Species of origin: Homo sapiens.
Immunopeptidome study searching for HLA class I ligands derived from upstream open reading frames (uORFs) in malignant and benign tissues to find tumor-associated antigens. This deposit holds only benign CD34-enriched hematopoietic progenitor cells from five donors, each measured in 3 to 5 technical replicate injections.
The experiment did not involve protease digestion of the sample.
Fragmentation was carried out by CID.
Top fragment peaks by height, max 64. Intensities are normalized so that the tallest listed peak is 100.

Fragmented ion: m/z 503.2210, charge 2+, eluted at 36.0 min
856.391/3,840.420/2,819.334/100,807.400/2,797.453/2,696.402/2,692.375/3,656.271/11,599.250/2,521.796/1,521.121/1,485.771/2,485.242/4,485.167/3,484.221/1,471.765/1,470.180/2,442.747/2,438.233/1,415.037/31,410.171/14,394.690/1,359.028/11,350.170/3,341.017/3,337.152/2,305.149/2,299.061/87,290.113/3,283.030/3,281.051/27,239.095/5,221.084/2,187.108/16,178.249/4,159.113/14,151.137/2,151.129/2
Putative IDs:
1) SVYGDFSCK (0.99)
Modifications: none; Theoretical neutral mass: 1004.4273 Da; Matched intensity: 43%; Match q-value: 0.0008; Protein's organism: Homo sapiens; Precursor neutral mass: 1004.427 Da; Order not shown by the fragments: S1-V2, S7-K9
Fragment matches:
* 337.152 = y3
* 484.221 = y4
* 599.250 = y5
* 656.271 = y6
* 819.334 = y7
* 410.171 = y7^2+
* 187.108 = b2
* 350.170 = b3
* 159.113 = a2